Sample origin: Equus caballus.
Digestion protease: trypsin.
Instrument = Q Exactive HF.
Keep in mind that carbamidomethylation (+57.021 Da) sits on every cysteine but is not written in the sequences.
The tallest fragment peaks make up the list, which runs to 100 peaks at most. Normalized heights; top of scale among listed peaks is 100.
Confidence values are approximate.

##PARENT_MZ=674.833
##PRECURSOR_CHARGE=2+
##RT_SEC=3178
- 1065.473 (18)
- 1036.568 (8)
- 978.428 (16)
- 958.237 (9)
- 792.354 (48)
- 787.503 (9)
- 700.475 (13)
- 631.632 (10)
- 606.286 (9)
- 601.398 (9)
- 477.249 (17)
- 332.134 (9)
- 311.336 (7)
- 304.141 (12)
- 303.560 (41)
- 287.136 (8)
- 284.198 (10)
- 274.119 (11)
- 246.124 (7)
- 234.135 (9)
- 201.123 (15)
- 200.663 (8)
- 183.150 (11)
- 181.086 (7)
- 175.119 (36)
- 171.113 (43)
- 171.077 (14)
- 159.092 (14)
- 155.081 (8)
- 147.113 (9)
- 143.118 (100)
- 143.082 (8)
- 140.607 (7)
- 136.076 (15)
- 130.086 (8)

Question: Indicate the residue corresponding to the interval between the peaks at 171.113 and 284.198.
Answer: Measured gap 113.085 versus residue mass 113.084: a match to leucine or isoleucine (L/I).

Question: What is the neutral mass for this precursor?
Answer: 1347.651 Da = 2 × (m/z − 1.00728).

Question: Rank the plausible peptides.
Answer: GIISWGEECAVK
Assignment confidence: 99%
Could also be: none

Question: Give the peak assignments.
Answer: 130.086 (y1-NH3+); 143.118 (a2+); 147.113 (y1+); 159.092 (W immonium); 171.113 (b2+); 201.123 (IS internal); 246.124 (SW-CO internal); 274.119 (SW internal); 284.198 (b3+); 477.249 (y4+); 606.286 (y5+); 792.354 (y7+); 978.428 (y8+); 1065.473 (y9+)

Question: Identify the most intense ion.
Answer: m/z 143.118 corresponds to a2+, i.e. the first 2 residues (GI), charge 1+, minus CO.